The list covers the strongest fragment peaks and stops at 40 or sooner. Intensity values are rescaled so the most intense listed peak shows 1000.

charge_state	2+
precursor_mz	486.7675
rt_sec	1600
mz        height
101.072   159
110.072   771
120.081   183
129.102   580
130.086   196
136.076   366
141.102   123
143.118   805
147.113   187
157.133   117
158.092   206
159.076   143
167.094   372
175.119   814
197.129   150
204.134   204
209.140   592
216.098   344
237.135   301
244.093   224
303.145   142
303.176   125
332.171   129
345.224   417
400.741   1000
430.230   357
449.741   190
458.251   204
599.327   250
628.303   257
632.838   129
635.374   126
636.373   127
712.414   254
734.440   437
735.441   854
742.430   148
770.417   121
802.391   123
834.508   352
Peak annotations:
y1: 175.119
y3: 345.224
y7^2: 400.741
b2: 244.093
b5: 628.303
y1-17: 158.092
y5-17: 599.327
y6-17: 712.414
a2: 216.098
Leading candidate: D[Carbamidomethyl]AIRDGLR
ID confidence: fair, 70%
Alternative assignments: [Carbamidomethyl]-DAIRDGLR (speculative, 15%)
Observed mass: 971.520 Da

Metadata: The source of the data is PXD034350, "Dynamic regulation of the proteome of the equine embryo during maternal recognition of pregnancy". Organism(s): Equus caballus. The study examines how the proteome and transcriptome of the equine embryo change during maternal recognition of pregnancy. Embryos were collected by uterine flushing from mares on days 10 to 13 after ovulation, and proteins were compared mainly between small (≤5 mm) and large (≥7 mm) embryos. Experimental condition: material: embryo (conceptus). The proteins underwent trypsin digestion. Fragmentation: HCD; instrument: Q Exactive HF.